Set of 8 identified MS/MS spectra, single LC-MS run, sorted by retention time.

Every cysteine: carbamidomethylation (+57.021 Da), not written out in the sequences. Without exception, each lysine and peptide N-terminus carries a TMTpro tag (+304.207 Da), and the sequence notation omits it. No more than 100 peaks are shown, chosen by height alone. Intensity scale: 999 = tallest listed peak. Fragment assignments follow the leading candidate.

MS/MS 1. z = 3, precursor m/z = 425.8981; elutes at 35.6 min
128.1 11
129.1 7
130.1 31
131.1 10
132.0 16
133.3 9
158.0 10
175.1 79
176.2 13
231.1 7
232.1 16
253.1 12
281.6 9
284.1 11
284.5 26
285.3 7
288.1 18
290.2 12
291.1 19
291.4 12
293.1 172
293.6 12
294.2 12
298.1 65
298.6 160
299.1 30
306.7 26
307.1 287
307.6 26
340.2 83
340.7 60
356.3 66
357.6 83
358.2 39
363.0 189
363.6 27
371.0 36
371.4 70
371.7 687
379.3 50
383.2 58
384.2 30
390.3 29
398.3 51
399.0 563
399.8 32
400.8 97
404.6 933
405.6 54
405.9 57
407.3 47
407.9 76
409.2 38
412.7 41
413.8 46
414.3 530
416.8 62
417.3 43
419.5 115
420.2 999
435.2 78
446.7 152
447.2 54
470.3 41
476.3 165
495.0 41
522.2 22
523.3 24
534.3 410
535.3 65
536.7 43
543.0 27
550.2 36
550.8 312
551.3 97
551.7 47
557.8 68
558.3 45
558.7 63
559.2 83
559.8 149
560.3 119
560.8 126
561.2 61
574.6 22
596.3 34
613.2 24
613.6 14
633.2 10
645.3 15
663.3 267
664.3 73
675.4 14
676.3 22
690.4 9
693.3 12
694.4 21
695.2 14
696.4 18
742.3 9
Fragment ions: 175.1 is y1 | 307.1 is b3(2+) | 371.7 is b4(2+) | 400.8 is y6(2+) | 417.3 is y3-H2O | 420.2 is parent-H2O(3+) | 435.2 is y3 | 476.3 is b2 | 534.3 is y4 | 535.3 is y4+i | 551.3 is b7(2+) | 596.3 is b3-NH3 | 663.3 is y5 | 664.3 is y5+i
Putative peptide: GNHEVM[+15.9949]IR (99%)
Mods: oxidation on M6
Mass error: -0.1 ppm

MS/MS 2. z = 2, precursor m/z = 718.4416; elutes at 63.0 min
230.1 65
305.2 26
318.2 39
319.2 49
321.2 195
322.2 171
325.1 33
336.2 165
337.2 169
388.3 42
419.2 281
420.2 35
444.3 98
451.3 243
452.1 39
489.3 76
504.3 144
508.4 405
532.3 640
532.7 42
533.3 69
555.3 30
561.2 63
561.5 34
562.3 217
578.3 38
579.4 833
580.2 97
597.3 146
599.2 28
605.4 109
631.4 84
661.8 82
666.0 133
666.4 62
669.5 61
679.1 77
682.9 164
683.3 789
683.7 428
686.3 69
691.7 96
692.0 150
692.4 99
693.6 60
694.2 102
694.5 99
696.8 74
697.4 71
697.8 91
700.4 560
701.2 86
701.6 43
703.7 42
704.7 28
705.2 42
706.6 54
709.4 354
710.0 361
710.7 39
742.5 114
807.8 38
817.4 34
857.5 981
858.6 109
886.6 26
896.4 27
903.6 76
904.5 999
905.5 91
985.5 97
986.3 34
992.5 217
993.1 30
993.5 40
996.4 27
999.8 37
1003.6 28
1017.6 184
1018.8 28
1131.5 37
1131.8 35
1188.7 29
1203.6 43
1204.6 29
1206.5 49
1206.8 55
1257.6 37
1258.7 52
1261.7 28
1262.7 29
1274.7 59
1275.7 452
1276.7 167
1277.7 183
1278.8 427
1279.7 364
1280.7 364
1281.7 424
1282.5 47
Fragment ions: 419.2 is b1 | 420.2 is b1+i | 451.3 is y1 | 504.3 is a2 | 532.3 is b2 | 562.3 is y2-NH3 | 579.4 is y2 | 580.2 is y2+i | 694.5 is y3 | 709.4 is parent-H2O(2+) | 742.5 is b4 | 857.5 is b5 | 858.6 is b5+i | 886.6 is y5-H2O | 904.5 is y5 | 905.5 is y5+i | 985.5 is b6 | 1017.6 is y6
Putative peptide: NLPLDQK (99%)
Mods: only the fixed ones
Mass error: -0.4 ppm

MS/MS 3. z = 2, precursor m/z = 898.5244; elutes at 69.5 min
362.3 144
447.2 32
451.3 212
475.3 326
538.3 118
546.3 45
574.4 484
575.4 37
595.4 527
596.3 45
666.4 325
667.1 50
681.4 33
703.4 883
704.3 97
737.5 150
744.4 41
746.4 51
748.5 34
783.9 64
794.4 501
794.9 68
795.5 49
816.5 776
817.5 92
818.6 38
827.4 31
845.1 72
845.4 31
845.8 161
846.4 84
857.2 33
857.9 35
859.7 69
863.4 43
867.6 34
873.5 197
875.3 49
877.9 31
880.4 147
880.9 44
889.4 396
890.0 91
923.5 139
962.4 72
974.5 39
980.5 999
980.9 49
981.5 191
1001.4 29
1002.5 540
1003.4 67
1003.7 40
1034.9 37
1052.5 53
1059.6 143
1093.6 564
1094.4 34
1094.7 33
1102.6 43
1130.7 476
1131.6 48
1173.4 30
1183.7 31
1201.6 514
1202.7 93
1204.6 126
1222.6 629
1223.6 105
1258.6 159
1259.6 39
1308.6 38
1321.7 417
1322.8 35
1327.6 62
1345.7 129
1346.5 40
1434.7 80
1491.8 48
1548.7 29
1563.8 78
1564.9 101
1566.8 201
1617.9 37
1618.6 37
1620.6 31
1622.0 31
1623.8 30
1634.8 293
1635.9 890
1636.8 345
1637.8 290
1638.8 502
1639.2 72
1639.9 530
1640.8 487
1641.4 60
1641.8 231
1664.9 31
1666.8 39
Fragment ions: 362.3 is b1 | 451.3 is y1 | 475.3 is b2 | 538.3 is y2 | 546.3 is a3 | 574.4 is b3 | 575.4 is b3+i | 595.4 is y3 | 596.3 is y3+i | 666.4 is y4 | 703.4 is b4 | 704.3 is b4+i | 737.5 is y5 | 794.4 is y6 | 816.5 is b5 | 817.5 is b5+i | 873.5 is b6 | 889.4 is parent-H2O(2+) | 923.5 is y7 | 962.4 is y8-H2O | 974.5 is a7 | 980.5 is y8 | 1002.5 is b7 | 1003.4 is b7+i | 1059.6 is b8 | 1093.6 is y9 | 1102.6 is a9 | 1130.7 is b9 | 1131.6 is b9+i | 1183.7 is b10-H2O | 1201.6 is b10 | 1202.7 is b10+i | 1204.6 is y10-H2O | 1222.6 is y10 | 1223.6 is y10+i | 1258.6 is b11 | 1259.6 is b11+i | 1321.7 is y11 | 1322.8 is y11+i | 1327.6 is b12-H2O | 1345.7 is b12 | 1346.5 is b12+i | 1434.7 is y12
Putative peptide: GLVEIGEGAAGSK (99%)
Mods: only the fixed ones
Mass error: +0.3 ppm

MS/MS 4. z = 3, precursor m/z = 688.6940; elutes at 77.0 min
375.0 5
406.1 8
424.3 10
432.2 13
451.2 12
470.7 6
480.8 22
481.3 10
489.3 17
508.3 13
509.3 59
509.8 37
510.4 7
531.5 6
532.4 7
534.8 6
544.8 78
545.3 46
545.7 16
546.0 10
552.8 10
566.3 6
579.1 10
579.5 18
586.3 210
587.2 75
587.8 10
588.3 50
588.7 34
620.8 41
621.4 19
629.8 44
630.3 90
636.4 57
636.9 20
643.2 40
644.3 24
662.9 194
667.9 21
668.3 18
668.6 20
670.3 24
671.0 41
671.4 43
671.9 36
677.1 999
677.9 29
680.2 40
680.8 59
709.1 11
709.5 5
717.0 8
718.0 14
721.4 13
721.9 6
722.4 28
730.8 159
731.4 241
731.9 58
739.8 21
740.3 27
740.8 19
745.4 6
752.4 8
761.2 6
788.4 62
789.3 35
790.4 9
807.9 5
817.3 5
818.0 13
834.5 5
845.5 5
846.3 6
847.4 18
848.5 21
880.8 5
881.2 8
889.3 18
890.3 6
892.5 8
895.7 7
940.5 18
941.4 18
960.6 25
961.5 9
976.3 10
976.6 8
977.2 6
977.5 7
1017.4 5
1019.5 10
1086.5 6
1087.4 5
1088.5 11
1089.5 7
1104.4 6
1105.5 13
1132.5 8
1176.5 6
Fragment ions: 586.3 is y6 | 587.2 is y6+i | 630.3 is b10-H2O(2+) or b10-NH3(2+) | 670.3 is y7-NH3 | 730.8 is y15(2+) | 960.6 is b6 | 961.5 is b6+i
Putative peptide: LADGWLGASTTTPGGAER (90%)
Mods: only the fixed ones
Mass error: -0.3 ppm

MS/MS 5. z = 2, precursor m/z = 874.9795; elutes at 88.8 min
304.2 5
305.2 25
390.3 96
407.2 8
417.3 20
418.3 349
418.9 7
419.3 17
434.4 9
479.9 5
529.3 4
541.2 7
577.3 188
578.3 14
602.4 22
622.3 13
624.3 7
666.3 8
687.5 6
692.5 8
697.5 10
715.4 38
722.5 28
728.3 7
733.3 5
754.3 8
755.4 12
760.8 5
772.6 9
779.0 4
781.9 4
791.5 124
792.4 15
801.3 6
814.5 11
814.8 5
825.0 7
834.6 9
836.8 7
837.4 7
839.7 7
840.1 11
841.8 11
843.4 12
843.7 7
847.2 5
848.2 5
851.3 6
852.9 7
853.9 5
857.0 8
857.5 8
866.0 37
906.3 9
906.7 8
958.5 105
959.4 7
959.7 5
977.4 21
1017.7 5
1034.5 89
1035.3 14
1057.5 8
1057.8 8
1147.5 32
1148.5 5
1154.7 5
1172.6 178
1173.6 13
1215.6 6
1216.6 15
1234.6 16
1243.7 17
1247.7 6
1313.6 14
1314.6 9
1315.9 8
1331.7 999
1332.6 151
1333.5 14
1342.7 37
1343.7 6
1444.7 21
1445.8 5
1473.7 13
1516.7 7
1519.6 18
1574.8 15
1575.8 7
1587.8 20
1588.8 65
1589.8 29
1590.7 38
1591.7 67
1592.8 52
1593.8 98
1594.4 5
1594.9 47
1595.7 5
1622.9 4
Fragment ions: 390.3 is a1 | 418.3 is b1 | 577.3 is y5 | 578.3 is y5+i | 602.4 is b3 | 715.4 is b4 | 791.5 is y7 | 792.4 is y7+i | 866.0 is parent-H2O(2+) | 958.5 is b7 | 977.4 is y9 | 1034.5 is y10 | 1035.3 is y10+i | 1147.5 is y11 | 1148.5 is y11+i | 1172.6 is b9 | 1173.6 is b9+i | 1331.7 is y13 | 1332.6 is y13+i | 1342.7 is b11 | 1343.7 is b11+i
Putative peptide: LPSLGADVDAVMTR (99%)
Mods: only the fixed ones
Mass error: -1.1 ppm

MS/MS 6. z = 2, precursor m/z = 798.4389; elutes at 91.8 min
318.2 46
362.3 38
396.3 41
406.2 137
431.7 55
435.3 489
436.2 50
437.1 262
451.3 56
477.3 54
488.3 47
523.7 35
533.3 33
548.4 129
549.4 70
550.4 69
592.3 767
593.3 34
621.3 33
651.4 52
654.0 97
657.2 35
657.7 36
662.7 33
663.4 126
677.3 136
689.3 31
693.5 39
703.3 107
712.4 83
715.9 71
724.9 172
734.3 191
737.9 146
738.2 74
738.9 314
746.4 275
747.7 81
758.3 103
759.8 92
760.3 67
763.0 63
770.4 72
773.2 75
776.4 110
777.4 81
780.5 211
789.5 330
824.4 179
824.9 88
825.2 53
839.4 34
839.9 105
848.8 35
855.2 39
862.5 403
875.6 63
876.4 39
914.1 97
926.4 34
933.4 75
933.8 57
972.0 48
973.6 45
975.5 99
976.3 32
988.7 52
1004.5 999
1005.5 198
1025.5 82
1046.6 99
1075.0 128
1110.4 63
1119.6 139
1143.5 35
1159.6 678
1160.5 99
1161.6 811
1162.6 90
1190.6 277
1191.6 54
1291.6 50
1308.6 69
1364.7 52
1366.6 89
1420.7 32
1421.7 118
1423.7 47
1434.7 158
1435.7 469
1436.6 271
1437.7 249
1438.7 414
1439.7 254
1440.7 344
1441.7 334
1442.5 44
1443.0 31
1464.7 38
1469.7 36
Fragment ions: 406.2 is b1 | 435.3 is y3 | 436.2 is y3+i | 477.3 is b2 | 533.3 is y4-NH3 | 592.3 is b3 | 593.3 is b3+i | 621.3 is y5 | 663.4 is b4 | 734.3 is b5 or y6 | 789.5 is parent-H2O(2+) | 862.5 is y8 | 933.4 is y9 | 975.5 is b8 | 976.3 is b8+i | 1004.5 is y10 | 1005.5 is y10+i | 1046.6 is b9 | 1119.6 is y11 | 1143.5 is b10-H2O | 1161.6 is b10 | 1162.6 is b10+i | 1190.6 is y12 | 1191.6 is y12+i | 1308.6 is b11 | 1421.7 is b12
Putative peptide: TADAAGALADFLR (99%)
Mods: only the fixed ones
Mass error: -0.4 ppm

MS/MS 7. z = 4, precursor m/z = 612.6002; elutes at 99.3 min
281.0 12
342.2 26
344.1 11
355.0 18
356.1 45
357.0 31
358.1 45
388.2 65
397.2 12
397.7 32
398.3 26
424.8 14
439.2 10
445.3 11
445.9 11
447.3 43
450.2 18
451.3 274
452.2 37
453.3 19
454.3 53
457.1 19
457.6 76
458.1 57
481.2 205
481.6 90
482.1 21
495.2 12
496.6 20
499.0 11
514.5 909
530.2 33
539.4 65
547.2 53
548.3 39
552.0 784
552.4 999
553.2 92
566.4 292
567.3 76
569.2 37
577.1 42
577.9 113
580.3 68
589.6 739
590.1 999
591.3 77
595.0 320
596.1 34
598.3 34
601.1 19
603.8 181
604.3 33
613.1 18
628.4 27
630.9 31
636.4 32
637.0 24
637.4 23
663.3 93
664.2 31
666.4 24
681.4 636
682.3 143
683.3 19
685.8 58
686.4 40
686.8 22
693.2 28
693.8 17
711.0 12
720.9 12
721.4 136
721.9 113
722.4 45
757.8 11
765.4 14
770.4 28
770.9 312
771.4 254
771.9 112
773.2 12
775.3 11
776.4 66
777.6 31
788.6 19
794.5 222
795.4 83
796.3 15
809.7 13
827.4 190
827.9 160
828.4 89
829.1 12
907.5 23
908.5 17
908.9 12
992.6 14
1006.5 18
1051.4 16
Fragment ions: 451.3 is y1 | 452.2 is y1+i | 481.2 is b2-H2O | 566.4 is y2 | 567.3 is y2+i | 577.9 is b9-H2O(2+) | 636.4 is b10(2+) | 663.3 is y3-H2O | 664.2 is y3-H2O+i | 681.4 is y3 | 682.3 is y3+i | 685.8 is b11(2+) | 721.4 is b12(2+) | 770.9 is b13(2+) | 794.5 is y4 | 795.4 is y4+i | 827.4 is b14(2+) | 907.5 is y5 | 908.5 is y5+i
Putative peptide: HGAAPAAYEVVAVLIDDK (99%)
Mods: only the fixed ones
Mass error: -0.0 ppm

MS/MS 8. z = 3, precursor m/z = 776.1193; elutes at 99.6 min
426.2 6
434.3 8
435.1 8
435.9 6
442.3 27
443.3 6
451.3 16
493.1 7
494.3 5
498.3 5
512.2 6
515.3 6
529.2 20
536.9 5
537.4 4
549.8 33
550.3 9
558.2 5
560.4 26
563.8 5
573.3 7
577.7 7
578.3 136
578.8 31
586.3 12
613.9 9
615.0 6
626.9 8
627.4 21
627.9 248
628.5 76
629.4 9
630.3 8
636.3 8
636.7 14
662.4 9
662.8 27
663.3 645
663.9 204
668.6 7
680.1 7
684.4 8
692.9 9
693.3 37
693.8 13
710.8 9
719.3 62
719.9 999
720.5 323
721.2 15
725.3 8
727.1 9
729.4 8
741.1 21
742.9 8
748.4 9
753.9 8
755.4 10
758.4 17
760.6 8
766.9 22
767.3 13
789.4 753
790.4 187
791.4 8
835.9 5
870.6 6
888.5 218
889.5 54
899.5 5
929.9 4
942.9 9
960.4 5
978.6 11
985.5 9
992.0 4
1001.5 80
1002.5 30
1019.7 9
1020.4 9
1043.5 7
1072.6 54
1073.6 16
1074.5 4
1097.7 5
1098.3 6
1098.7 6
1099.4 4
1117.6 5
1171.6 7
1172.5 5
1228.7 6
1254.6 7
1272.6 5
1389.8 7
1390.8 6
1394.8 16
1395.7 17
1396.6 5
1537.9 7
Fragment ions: 442.3 is y4 | 443.3 is y4+i | 529.2 is y5 | 549.8 is b9(2+) | 560.4 is b3 | 578.3 is b10(2+) | 627.9 is b11(2+) | 663.3 is b12(2+) | 719.9 is b13(2+) | 789.4 is y7 | 790.4 is y7+i | 888.5 is y8 | 889.5 is y8+i | 1001.5 is y9 | 1002.5 is y9+i | 1072.6 is y10 | 1073.6 is y10+i
Putative peptide: GVVPAAADLGVALVPYSPLGR (90%)
Mods: only the fixed ones
Mass error: -0.9 ppm

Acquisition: Species: Streptomyces formicae. Experimental condition: material: whole-cell biomass; medium: SFM agar; time: 5 days growth. enzyme=trypsin. For these measurements the instrument was Orbitrap Eclipse and fragmentation was done by CID. The fragment scans are low resolution (about ±0.5 m/z).